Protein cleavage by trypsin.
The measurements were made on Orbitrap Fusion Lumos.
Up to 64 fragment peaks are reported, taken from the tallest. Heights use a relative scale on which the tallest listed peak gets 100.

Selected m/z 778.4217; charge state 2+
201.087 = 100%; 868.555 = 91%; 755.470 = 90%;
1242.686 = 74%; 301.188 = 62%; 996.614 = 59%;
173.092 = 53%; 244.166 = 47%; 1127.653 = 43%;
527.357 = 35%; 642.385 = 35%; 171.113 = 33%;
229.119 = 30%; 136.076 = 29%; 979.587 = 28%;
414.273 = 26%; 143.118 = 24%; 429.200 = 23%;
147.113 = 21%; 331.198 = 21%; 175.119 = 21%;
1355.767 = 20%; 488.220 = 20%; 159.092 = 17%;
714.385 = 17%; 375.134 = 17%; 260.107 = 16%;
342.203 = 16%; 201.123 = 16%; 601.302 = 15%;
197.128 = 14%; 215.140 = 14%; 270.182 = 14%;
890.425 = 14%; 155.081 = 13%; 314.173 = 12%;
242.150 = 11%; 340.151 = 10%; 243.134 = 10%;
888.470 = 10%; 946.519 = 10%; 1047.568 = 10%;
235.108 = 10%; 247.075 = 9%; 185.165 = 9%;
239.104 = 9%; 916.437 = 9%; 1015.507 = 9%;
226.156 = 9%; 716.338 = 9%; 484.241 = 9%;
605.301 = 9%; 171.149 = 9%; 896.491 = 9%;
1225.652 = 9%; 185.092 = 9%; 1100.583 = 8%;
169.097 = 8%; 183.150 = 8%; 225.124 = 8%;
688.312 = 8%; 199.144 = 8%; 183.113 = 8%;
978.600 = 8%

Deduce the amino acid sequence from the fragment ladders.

Neutral precursor mass: 1554.829 Da, from m/z 778.4217 at charge 2+.

Reading the y ions from the C-terminus, with water plus a proton (19.018) as the start:
y1 147.113: +128.095 = K
y2 244.166: +97.053 = P
y3 301.188: +57.022 = G
y4 414.273: +113.085 = L/I
y5 527.357: +113.084 = L/I
y6 642.385: +115.028 = D
y7 755.470: +113.085 = L/I
y8 868.555: +113.085 = L/I
y9 996.614: +128.059 = Q
y10 1127.653: +131.039 = M
y11 1242.686: +115.033 = D
y12 1355.767: +113.081 = L/I
From the end of the y ladder to the whole peptide (MH+): 200.07 = maybe A + E, or C + P; order not shown

With a proton (1.007) as the starting point, the b ladder from the N-terminus reads:
b2 201.087: +200.080 = maybe A + E, or C + P; order not shown
b3 314.173: +113.086 = L/I
b4 429.200: +115.027 = D

These steps get as far as <200.080>LDMQLLDLLGPK, leaving the gaps open. Leu and Ile weigh the same, so both are written L.

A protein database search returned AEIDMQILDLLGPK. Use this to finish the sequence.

200.080: AE, 200.080 by calculation
Its calculated mass is 1554.833 Da, and the precursor gives 1554.829.

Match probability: 0.99
Ions assigned: 143.118 (int(LG-CO)), 147.113 (y1), 155.081 (int(GP)), 171.113 (int(LG)), 173.092 (a2), 201.087 (b2), 201.123 (int(ID-CO)), 215.140 (int(EI-CO)), 225.124 (int(EI-H2O)), 226.156 (y2-H2O), 229.119 (int(ID)), 242.150 (int(QI)), 243.134 (int(EI)), 244.166 (y2), 247.075 (int(DM)), 260.107 (int(MQ)), 301.188 (y3), 314.173 (b3), 342.203 (int(ILD)), 375.134 (int(DMQ)), 414.273 (y4), 429.200 (b4), 488.220 (int(IDMQ)), 527.357 (y5), 642.385 (y6), 755.470 (y7), 868.555 (y8), 978.600 (y9-H2O), 979.587 (y9-NH3), 996.614 (y9), 1127.653 (y10), 1225.652 (y11-NH3), 1242.686 (y11), 1355.767 (y12)